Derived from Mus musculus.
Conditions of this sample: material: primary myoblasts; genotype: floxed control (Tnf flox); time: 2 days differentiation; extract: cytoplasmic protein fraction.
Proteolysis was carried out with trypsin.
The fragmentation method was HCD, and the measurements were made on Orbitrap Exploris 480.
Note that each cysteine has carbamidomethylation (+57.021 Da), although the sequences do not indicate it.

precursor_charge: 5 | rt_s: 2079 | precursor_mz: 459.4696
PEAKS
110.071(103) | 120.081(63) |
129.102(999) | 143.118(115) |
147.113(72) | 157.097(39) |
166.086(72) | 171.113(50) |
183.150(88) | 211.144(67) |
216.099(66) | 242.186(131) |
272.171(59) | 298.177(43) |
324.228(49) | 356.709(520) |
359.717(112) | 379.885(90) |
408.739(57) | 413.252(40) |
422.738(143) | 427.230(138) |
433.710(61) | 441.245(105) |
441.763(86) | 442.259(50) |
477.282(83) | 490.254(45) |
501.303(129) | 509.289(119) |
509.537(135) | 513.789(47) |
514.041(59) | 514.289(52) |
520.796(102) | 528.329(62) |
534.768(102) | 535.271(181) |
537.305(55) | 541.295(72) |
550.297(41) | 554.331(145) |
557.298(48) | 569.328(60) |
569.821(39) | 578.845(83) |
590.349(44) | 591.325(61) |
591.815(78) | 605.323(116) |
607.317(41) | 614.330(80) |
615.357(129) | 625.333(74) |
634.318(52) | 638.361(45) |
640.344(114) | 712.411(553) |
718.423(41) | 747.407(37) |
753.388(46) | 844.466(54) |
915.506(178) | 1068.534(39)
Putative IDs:
1. LKPPTLIHGQAPSAGLPSQKPR	0.90
Elemental formula: C103H173N31O28 | Calculated monoisotopic mass: 2292.3066 Da | Error: +2.2 ppm | Explained intensity: 32% | Bond coverage: 10 of 21 | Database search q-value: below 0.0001 | Organism: Mus musculus | Neutral mass: 2292.312 Da | Order taken from the database: L1-K2, P3-A11, Q19-K20, P21-R22
Fragment ions: 712.411 [y6] | 356.709 [y6^2] | 242.186 [b2] | 615.357 [y5] | 110.071 [Imm-H] | 520.796 [y10^2] | 379.885 [y11^3] | 441.763 [y8^2] | 477.282 [y9^2] | 578.845 [b11^2] | 216.099 [int SAG] | 528.329 [y4] | 569.328 [y11^2] | 272.171 [y2] | 298.177 [int LPS] | 413.252 [y7^2]
Looks chimeric with: KQPSLPLSEDVHPSVAK [z=4] - 147.113 [y1] | 441.245 [b4] | 501.303 [y5] | 554.331 [b5] | 638.361 [y6] | 1068.534 [y10]